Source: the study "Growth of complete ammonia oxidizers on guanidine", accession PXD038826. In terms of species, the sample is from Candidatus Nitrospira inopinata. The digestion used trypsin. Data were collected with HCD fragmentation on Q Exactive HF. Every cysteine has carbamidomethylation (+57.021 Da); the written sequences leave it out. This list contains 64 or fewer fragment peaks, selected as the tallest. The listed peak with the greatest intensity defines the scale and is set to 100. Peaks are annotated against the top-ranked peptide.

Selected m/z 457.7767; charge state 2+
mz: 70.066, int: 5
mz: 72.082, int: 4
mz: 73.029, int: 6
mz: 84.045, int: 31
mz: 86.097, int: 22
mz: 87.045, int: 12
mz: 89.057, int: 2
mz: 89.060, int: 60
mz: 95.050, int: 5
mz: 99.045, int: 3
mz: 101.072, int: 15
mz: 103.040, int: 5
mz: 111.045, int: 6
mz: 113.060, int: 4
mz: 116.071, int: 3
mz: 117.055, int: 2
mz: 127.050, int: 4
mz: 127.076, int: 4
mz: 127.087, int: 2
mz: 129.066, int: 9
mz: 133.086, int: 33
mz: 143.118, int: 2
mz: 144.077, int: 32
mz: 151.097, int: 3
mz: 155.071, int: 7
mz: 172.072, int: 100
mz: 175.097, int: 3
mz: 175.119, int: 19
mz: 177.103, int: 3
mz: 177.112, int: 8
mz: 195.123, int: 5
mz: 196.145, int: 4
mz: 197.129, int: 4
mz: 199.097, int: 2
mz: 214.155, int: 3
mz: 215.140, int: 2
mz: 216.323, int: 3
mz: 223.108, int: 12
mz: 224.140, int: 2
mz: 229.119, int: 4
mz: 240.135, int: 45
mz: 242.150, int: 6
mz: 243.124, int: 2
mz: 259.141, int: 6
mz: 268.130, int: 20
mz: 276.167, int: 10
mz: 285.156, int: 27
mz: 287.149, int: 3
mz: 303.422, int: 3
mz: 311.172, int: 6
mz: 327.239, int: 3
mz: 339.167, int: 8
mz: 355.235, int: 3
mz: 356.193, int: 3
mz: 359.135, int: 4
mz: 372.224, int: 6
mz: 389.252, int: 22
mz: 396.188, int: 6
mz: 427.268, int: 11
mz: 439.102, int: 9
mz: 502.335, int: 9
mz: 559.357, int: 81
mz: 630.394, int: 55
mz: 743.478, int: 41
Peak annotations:
mz,ion
175.119,y1
276.167,y2
389.252,y3
502.335,y4
559.357,y5
630.394,y6
743.478,y7
172.072,b1
285.156,b2
356.193,b3
259.141,y2-NH3
372.224,y3-NH3
268.130,b2-NH3
339.167,b3-NH3
396.188,b4-NH3
144.077,a1
129.066,internal AG
197.129,internal LT-H2O
215.140,internal LT
242.150,internal LAG
355.235,internal LAGI
84.045,imm(Q-NH3)
86.097,imm(L/I)
101.072,imm(Q)
Best candidate: [Carbamyl]-QLAGILTR
Reliability: 0.85
Also possible: anything else (prob. 0.15)
Mods: carbamylation on the N-terminus
Formula: C39H71N13O12
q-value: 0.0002
Source protein: Putative ABC-type transport system, periplasmic binding component (NITINOP_0652, A0A0S4KTH7)
Protein positions: 289-296
Protein's organism: Candidatus Nitrospira
Neutral mass: 913.539 Da
Order taken from the database: none